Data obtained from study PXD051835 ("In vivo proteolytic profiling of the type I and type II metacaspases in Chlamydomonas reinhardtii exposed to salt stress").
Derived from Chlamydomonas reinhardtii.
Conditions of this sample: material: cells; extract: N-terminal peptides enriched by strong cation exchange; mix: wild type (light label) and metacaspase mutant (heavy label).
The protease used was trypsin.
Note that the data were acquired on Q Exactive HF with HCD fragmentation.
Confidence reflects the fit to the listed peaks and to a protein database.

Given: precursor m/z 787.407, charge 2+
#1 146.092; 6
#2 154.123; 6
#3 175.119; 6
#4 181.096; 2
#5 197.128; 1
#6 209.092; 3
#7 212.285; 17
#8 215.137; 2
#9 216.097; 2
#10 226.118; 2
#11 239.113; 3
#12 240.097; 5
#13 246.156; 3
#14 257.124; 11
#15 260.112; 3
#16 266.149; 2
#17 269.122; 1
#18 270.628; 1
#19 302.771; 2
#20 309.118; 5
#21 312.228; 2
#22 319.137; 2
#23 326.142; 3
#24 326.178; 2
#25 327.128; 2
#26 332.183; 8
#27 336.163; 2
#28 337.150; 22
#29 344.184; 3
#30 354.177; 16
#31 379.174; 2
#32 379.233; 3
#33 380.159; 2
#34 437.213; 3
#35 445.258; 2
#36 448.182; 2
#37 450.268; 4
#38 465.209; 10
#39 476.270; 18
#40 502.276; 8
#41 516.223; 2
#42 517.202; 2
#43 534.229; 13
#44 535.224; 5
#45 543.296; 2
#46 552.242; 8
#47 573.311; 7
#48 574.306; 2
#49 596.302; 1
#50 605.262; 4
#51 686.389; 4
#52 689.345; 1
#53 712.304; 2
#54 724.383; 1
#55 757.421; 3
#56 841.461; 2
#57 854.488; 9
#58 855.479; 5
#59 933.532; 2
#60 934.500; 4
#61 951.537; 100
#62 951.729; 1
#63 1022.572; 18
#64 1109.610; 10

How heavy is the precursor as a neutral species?
Evaluating 2 × (m/z − 1.00728) gives 1572.799 Da.

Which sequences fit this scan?
1) [-17.0265]-QPQQSAPPALAGAQAR (secure, 99%)

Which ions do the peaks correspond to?
y10	951.537
b3	337.150
y10²⁺	476.270
y11	1022.572
int(PQQ)	354.177
b5-H2O	534.229
int(QQ)	257.124
b4	465.209
y12	1109.610
y9	854.488
y5	502.276
b5	552.242
y6	573.311
y1	175.119
y7	686.389
b6-H2O	605.262
y10-NH3	934.500
int(PPALA)	450.268
b2	209.092
y2	246.156
a4	437.213
y8	757.421
int(PPAL)	379.233
int(PQ)	226.118
b4-NH3	448.182
int(QS)	216.097
b3-H2O	319.137
int(APP)	266.149
y4	445.258
a2	181.096

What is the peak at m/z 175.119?
m/z 175.119 is due to y1, that is, the last residue (R), charge 1+.